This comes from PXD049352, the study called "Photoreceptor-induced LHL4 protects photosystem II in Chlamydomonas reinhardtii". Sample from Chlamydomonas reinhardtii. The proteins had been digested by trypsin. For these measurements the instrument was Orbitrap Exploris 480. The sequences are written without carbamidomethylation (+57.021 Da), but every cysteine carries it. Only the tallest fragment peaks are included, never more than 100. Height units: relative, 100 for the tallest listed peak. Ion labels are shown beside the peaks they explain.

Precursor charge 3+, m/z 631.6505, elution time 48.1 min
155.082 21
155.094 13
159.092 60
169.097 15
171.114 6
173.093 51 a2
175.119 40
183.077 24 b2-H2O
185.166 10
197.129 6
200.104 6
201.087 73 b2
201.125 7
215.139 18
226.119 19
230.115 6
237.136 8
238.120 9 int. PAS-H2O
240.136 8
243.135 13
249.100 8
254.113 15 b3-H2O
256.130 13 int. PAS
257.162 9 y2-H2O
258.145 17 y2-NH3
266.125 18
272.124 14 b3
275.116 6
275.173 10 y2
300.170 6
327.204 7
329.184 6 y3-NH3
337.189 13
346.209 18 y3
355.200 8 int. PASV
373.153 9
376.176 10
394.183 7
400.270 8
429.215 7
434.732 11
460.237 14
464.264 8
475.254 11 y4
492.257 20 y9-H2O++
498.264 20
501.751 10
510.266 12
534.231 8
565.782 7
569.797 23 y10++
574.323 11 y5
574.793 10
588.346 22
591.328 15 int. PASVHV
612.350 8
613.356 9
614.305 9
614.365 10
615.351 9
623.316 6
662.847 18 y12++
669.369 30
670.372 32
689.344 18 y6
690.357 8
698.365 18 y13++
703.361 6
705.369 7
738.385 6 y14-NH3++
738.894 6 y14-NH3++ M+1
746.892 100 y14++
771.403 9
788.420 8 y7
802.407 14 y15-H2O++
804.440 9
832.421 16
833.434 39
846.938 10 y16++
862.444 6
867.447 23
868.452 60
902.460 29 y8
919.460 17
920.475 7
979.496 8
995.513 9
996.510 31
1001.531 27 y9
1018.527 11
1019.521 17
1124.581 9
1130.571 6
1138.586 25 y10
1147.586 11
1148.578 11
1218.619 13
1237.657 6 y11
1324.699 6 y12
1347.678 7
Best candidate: EAAEPASVHVNVDVEAQK
Conf.: high
Modifications: none; Error: +1.1 ppm; Share of listed intensity explained: 41%; Bonds covered: 15 of 17; Measured neutral mass: 1891.930 Da; Stretches of unproven order: E1-A2, Q17-K18